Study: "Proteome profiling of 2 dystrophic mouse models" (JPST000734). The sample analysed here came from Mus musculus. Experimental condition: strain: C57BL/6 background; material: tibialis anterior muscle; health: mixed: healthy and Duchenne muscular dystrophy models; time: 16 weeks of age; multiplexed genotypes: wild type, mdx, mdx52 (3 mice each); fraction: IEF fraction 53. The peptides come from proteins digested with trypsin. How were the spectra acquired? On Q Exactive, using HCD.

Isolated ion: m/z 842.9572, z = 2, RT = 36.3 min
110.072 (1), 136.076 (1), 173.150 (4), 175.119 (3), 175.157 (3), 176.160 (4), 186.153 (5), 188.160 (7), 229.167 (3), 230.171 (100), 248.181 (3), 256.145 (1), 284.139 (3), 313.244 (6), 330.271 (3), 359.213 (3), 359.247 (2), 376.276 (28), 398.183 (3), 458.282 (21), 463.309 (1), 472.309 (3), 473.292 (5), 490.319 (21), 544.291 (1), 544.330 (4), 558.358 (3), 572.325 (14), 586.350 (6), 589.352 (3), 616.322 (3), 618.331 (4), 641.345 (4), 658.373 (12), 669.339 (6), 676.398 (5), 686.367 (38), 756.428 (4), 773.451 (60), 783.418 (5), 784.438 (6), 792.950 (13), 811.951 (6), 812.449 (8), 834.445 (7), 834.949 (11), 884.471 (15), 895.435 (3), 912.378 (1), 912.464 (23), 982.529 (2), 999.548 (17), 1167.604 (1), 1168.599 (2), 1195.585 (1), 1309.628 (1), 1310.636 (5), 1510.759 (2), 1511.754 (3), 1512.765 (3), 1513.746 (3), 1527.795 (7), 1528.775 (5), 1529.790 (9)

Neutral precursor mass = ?
Subtract 1.00728 from the m/z and multiply the result by 2: 1683.900 Da.

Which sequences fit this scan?
1) (+229.16)-K(+100.02)NNPEPWNK(+229.16) (confidence 0.90)

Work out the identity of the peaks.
{"230.171": "intact tag", "256.145": "PW-CO internal", "284.139": "PW internal", "359.247": "y1-NH3", "376.276": "y1", "398.183": "PWN internal", "458.282": "b1", "472.309": "y2-H2O", "473.292": "y2-NH3", "490.319": "y2", "544.330": "a2", "572.325": "b2", "658.373": "a3", "669.339": "b3-NH3", "676.398": "y3", "686.367": "b3", "756.428": "y4-NH3", "773.451": "y4", "783.418": "b4", "834.445": "prec-NH3 2+", "834.949": "prec-NH3 2+ M+1", "884.471": "a5", "895.435": "b5-NH3", "912.464": "b5", "982.529": "y6-NH3", "999.548": "y6", "1167.604": "a7", "1168.599": "a7 M+1", "1195.585": "b7", "1309.628": "b8"}